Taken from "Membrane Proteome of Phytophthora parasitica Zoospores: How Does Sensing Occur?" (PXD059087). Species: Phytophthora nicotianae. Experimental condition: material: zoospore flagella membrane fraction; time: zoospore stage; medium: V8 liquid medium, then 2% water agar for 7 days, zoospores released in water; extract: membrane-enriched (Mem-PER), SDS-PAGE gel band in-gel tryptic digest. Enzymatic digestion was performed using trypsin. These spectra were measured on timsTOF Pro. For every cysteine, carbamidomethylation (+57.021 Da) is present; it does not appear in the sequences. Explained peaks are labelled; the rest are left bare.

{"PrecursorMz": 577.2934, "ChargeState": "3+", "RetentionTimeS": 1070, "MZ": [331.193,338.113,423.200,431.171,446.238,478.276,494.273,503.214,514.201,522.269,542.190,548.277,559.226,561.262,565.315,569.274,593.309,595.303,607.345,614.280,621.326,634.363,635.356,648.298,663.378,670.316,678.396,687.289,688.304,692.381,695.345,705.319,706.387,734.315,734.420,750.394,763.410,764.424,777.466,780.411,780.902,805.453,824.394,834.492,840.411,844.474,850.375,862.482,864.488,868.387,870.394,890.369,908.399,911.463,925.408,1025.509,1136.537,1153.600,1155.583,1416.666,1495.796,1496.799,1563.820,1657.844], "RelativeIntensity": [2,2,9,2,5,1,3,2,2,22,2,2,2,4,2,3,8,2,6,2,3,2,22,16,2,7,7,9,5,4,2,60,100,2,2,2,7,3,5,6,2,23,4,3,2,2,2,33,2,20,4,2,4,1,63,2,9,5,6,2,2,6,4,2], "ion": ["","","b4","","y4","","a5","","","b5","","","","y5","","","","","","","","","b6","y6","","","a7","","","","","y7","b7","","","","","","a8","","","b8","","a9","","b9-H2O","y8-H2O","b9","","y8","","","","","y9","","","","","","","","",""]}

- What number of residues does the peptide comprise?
  Number of residues: 17.

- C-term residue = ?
  Lysine, symbol K.

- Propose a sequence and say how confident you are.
  LDHGVLAVGYGSDNGQK - 99%

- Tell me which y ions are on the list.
  y4, y5, y6, y7, y8 and y9.

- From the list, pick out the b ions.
  b4, b5, b6, b7, b8 and b9.